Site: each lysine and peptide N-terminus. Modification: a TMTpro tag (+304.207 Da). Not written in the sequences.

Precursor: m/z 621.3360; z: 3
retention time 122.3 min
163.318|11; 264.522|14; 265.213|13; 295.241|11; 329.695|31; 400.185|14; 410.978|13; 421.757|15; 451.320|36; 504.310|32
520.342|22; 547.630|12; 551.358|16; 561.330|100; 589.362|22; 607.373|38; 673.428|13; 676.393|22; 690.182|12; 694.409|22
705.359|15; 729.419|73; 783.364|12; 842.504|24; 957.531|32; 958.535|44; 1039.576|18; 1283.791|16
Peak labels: y1 +K at 451.320, b2 +AQ at 504.310, b3 +G at 561.330, b5 +PA at 729.419, b6 +I at 842.504, b7 +D at 957.531, y2-H3PO4 at 520.342, y3-H3PO4 at 607.373, y4-H3PO4 at 694.409
Proposed sequence: AQGPAIDLSSS(ph)K
Confidence: 0.95
Next best: none in contention
Mods: phosphorylation on S11; Elemental formula: C65[13C]14H135N16[15N]4O28P; Precursor mass error: +1.0 ppm; Protein match: Formin-like protein 2 (FMNL2, Q96PY5); Order not shown by the fragments: A1-Q2, P4-A5, L8-S11

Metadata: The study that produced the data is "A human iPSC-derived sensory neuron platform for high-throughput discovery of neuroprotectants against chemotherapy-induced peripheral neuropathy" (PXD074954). Origin (species): Homo sapiens. The study builds a human iPSC-derived sensory neuron model of paclitaxel-induced axon degeneration and screens kinase inhibitors for neuroprotection, identifying STE20 kinases (MAP4K4, MINK1, TNIK) as targets. This dataset holds the 24 high-pH reversed-phase fractions of one TMTpro 18plex phosphoproteome multiplex, in which the compared conditions are mixed within each run. Sample details: run type: fraction series; extract: Fe-NTA phosphopeptide enrichment; fraction: 1. Proteins were digested with trypsin. The fragmentation method was HCD, and the measurements were made on Orbitrap Ascend.